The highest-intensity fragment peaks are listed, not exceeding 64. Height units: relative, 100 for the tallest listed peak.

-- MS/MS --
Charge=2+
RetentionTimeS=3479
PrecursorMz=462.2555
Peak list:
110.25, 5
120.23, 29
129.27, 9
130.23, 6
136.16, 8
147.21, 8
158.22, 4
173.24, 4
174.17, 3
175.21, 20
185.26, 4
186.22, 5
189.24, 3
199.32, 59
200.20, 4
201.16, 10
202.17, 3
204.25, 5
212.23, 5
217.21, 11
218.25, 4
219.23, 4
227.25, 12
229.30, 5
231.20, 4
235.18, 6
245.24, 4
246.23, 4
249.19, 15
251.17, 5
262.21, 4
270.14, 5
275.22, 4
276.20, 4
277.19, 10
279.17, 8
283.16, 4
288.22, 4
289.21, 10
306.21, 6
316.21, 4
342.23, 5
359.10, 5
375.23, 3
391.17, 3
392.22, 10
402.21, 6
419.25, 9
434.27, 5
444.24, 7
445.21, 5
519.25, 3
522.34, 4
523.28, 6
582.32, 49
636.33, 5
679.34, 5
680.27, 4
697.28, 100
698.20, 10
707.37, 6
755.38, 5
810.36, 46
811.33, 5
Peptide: ILDYLMR (confidence 0.99)
PTMs: none
Calculated mass: 922.4946 Da
Matched intensity: 56%
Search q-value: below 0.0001
Observed mass: 922.496 Da
Ions assigned: 175.21: y1, 306.21: y2, 419.25: y3, 582.32: y4, 697.28: y5, 810.36: y6, 227.25: b2, 342.23: b3, 288.22: y2-H2O, 289.21: y2-NH3, 402.21: y3-NH3, 679.34: y5-H2O, 199.32: a2, 136.16: imm(Y), 698.20: y5 iso1, 811.33: y6 iso1

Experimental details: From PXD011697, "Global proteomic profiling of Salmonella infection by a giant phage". Sample origin: Salmonella phage SPN3US. Sample conditions: material: cells; medium: M9CA medium with glucose. Proteins were digested with trypsin. Tandem mass spectra were obtained on Orbitrap Fusion Lumos. Fragment masses are of low resolution, good to about 0.5 m/z.